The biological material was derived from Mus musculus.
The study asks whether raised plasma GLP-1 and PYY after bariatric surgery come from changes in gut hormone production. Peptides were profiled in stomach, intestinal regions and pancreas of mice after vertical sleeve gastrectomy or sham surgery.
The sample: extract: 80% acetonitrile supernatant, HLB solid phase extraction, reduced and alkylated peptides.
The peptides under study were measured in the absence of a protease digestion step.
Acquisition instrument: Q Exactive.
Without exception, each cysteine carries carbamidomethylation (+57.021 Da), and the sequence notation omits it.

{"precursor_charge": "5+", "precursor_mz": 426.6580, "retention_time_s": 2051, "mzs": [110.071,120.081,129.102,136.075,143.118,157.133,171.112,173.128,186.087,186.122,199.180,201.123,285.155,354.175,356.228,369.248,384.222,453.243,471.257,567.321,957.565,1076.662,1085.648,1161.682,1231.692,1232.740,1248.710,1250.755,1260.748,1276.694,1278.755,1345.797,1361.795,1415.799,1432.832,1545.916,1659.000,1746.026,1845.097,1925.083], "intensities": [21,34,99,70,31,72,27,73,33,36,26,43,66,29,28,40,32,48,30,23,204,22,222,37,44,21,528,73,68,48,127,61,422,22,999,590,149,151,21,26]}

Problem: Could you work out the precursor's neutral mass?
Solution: Result 2128.254 Da; calc: (m/z − 1.00728) × 5.

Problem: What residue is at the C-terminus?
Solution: The residue is serine (S).

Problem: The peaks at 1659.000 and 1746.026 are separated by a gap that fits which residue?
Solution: The peaks are 87.026 apart, matching serine (S) with residue mass 87.032.

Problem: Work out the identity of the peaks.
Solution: 136.075 is imm. Y | 143.118 is a2 | 171.112 is b2 | 173.128 is int SL-CO | 186.087 is int AN | 186.122 is int KG | 201.123 is int SL | 285.155 is b3 | 356.228 is a4 | 384.222 is b4 | 453.243 is b5-H2O | 471.257 is b5 | 1085.648 is y9 | 1231.692 is y10-NH3 | 1248.710 is y10 | 1361.795 is y11 | 1415.799 is y12-NH3 | 1432.832 is y12 | 1545.916 is y13 | 1659.000 is y14 | 1746.026 is y15 | 1845.097 is y16

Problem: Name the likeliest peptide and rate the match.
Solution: VANVSLLALYKGKKERPRS [0.99]

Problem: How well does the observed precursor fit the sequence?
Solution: m/z calculated: 426.6569. Resulting error: +2.6 ppm.

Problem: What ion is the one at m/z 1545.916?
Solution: The m/z 1545.916 peak is y13, meaning the last 13 residues (LALYKGKKERPRS), charge 1+.